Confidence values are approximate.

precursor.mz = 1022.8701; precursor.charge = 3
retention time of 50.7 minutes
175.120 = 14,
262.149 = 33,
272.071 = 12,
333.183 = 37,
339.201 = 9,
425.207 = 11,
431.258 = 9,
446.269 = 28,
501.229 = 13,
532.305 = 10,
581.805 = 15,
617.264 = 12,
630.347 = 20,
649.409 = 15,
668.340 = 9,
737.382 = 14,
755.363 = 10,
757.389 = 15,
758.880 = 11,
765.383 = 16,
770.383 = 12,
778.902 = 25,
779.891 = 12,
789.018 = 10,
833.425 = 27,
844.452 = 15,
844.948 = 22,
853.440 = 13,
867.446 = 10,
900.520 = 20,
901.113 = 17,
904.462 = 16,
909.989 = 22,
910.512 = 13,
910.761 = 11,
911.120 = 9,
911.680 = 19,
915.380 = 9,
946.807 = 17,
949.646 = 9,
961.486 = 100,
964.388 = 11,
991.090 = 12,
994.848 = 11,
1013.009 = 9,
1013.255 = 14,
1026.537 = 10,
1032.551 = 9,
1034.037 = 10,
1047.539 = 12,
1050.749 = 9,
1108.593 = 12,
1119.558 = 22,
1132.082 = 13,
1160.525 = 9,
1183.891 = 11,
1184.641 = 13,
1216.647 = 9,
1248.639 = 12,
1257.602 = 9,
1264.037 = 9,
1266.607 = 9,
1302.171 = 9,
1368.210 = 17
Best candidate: VAFITGGGTGLGK(carb)GMTTLLSSLGAQC(cam)VIASR
Probability correct: 35%
Alternatives: none of these - 65%
Neutral mass: 3065.588 Da
Ion assignments: y1 at 175.120 | y2 at 262.149 | y3 at 333.183 | y4 at 446.269 | y7 at 833.425 | y8 at 904.462 | y9 at 961.486 | y12 at 1248.639 | y22++ at 1132.082 | b4 at 431.258 | b5 at 532.305 | b14++ at 630.347 | b18++ at 853.440 | b19++ at 909.989 | b13-H2O at 1184.641 | b16-H2O++ at 737.382 | b18-H2O++ at 844.452 | b18-NH3++ at 844.948 | b24-H2O++ at 1108.593 | b27-H2O++ at 1302.171

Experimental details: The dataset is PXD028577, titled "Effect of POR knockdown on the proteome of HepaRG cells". Species of origin: Homo sapiens. Sample details: strain: HepaRG; material: differentiated HepaRG cells; genotype: vector control. Proteolytic enzyme: trypsin. Source instrument: 6550 iFunnel Q-TOF LC/MS.